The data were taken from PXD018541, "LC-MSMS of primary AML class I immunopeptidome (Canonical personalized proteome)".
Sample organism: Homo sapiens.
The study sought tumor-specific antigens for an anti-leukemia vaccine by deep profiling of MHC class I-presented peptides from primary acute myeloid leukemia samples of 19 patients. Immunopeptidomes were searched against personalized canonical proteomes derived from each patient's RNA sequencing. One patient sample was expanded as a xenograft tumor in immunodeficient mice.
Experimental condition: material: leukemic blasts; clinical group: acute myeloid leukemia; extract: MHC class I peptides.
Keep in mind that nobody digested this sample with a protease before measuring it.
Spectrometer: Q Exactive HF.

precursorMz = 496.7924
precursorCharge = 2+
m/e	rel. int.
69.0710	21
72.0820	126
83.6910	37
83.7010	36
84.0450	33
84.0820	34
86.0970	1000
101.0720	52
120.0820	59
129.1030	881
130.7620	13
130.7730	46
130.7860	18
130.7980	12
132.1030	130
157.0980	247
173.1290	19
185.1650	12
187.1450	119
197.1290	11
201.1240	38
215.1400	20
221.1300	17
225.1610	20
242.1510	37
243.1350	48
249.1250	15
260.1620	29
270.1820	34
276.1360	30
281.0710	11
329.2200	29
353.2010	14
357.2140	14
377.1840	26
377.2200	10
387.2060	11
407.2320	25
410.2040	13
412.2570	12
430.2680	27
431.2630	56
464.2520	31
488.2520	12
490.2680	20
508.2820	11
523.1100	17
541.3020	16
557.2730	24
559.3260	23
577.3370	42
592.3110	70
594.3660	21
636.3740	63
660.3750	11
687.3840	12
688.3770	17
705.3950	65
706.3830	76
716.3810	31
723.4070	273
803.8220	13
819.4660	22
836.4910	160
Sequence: GVISKTFQL
Confidence: 0.99
Calculated monoisotopic mass: 991.5702 Da | Mass error: +0.0 ppm | Intensity explained: 83% | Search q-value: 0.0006 | From protein: CD109 antigen (CD109, Q6YHK3) | Location: 187-195 | Taxon: Homo sapiens | Measured neutral mass: 991.570 Da | Stretches of unproven order: G1-V2
Interpreted peaks: 132.1030 is y1+ +L, 260.1620 is y2+ +Q, 407.2320 is y3+ +F, 508.2820 is y4+ +T, 636.3740 is y5+ +K, 723.4070 is y6+ +S, 836.4910 is y7+ +I, 157.0980 is b2+ +GV, 270.1820 is b3+ +I, 357.2140 is b4+ +S, 242.1510 is y2-H2O+, 243.1350 is y2-NH3+, 490.2680 is y4-H2O+, 705.3950 is y6-H2O+, 706.3830 is y6-NH3+, 353.2010 is y6-H2O++, 819.4660 is y7-NH3+, 129.1030 is a2+, 329.2200 is a4+, 173.1290 is int. IS-CO, 201.1240 is int. IS, 221.1300 is int. TF-CO, 249.1250 is int. TF, 276.1360 is int. FQ, 377.1840 is int. TFQ, 377.2200 is int. KTF, 430.2680 is int. ISKT, 464.2520 is int. SKTF, 72.0820 is V immonium, 84.0450 is Q-NH3 immonium, 84.0820 is K-NH3 immonium, 86.0970 is L/I immonium, 101.0720 is Q immonium, 120.0820 is F immonium